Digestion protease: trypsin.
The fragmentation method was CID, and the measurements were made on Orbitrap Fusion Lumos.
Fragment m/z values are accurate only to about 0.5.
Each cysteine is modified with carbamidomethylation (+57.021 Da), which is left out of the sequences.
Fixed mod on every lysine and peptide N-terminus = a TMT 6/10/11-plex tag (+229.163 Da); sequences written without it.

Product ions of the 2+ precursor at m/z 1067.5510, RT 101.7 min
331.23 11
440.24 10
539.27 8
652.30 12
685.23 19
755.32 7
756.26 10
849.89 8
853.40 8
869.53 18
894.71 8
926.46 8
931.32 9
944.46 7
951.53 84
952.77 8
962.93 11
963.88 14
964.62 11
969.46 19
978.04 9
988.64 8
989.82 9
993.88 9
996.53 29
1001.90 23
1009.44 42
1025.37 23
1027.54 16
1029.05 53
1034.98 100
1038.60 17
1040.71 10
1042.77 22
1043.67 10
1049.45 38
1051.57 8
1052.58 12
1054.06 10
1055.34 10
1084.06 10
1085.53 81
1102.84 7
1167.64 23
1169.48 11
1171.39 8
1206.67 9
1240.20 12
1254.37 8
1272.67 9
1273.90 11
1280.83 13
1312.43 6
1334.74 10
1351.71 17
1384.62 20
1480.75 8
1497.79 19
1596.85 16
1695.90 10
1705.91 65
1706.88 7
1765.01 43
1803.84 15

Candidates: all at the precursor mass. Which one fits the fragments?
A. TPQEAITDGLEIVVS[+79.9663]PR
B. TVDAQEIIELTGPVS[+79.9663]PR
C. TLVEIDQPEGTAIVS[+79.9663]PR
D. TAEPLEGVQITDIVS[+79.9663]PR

The answer is A.

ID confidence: 99%
Matched peaks: y9 1049.45, y16 1803.84, b1 331.23, b4 685.23, b5 756.26, b6 869.53, b8 1085.53, b11 1384.62, b12 1497.79, b13 1596.85, b14 1695.90, y4-H3PO4 440.24, y6-H3PO4 652.30, y9-H3PO4 951.53, y11-H3PO4 1167.64, y12-H3PO4 1280.83, y13-H3PO4 1351.71, y16-H3PO4 1705.91, y16-H3PO4^2+ 853.40, b15-H3PO4 1765.01